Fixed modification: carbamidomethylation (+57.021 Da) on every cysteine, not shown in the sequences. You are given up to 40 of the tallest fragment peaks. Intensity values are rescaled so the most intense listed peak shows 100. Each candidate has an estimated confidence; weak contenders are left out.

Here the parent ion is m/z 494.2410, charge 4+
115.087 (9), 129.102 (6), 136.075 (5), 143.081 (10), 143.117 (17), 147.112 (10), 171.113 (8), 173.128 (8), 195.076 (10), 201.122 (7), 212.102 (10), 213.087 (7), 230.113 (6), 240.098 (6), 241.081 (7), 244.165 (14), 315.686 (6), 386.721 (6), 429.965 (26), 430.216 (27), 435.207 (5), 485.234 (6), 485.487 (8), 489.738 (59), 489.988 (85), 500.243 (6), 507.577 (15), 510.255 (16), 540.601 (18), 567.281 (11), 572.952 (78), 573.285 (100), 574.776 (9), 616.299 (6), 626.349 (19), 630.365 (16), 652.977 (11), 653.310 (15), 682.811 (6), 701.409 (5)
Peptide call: QEPVRSEEGRDMANRIS (confidence 90%)
Elemental formula: C78H132N28O30S
Calculated monoisotopic mass: 1972.9385 Da
Precursor error: -1.8 ppm
Bonds covered: 6 of 16
Neutral mass: 1972.935 Da
Order not shown by the fragments: Q1-E2, S6-E7, G9-S17
Annotation: 573.29 y15(3+) M+1 | 489.99 precursor-17(4+) | 572.95 y15(3+) | 489.74 precursor-18(4+) | 430.22 y15(4+) M+1 | 429.97 y15(4+) | 540.60 y14(3+) | 510.26 y9(2+) | 507.58 y13(3+) | 574.78 y10(2+) | 241.08 b2-17 | 201.12 y2-18 | 230.11 a2 | 240.10 b2-18 | 682.81 y12(2+)

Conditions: Sample: Homo sapiens. Conditions of this sample: material: colorectal tissue, microdissected cells (FFPE); clinical group: normal mucosa. Which fragmentation method? HCD.